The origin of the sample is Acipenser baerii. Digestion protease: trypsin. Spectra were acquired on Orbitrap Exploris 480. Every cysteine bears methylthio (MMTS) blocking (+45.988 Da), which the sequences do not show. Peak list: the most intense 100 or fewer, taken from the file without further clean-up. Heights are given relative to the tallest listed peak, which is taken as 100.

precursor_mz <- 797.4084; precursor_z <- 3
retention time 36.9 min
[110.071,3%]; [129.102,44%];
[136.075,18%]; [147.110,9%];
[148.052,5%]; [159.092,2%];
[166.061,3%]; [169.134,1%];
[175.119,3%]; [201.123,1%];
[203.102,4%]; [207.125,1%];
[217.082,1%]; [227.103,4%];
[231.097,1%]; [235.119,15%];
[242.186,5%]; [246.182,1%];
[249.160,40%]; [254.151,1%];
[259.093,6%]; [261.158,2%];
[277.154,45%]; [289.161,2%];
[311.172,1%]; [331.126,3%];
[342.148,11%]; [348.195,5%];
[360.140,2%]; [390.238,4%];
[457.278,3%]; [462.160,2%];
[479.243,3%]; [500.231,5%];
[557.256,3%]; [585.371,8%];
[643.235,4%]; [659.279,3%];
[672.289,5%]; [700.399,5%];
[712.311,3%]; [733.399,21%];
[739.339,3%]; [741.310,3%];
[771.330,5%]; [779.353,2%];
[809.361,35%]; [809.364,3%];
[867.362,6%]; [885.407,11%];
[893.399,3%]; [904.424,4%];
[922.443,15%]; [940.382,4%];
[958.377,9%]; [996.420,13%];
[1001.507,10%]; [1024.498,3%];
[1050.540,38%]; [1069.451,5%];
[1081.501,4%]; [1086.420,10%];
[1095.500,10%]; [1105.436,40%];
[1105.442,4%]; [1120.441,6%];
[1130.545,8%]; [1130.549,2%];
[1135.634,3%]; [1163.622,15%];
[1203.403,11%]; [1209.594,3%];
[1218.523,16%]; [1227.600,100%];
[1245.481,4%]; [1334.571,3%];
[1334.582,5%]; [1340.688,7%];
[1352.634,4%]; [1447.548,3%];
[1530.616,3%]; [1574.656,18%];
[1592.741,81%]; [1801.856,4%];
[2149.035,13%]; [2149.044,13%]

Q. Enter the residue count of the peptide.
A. The peptide is 20 residues long.

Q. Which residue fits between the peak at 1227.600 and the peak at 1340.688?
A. Delta = 113.088; match: leucine or isoleucine (L/I) (residue mass 113.084).

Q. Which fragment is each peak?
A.
* 246.182 = y2
* 457.278 = y4
* 585.371 = y5
* 700.399 = y6
* 1001.507 = y8
* 1130.549 = y9
* 1227.600 = y10
* 1340.688 = y11
* 1801.856 = y15
* 2149.035 = y18
* 242.186 = b2
* 1050.540 = b9
* 1163.622 = b10
* 1024.498 = b17^2
* 129.102 = y1-H2O
* 1209.594 = y10-H2O
* 1135.634 = a10
* 311.172 = int NPV
* 331.126 = int SQD
* 479.243 = int PHLM
* 643.235 = int PEDWD
* 771.330 = int PEDWDK
* 110.071 = H immonium
* 159.092 = W immonium

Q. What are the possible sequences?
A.
1) LKPHLMSQDIPEDWDKNPVK	near certain

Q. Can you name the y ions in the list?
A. y2, y4, y5, y6, y8, y9, y10, y11, y15 and y18.

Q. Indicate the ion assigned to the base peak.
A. It is y10 at m/z 1227.600: the last 10 residues (PEDWDKNPVK), charge 1+.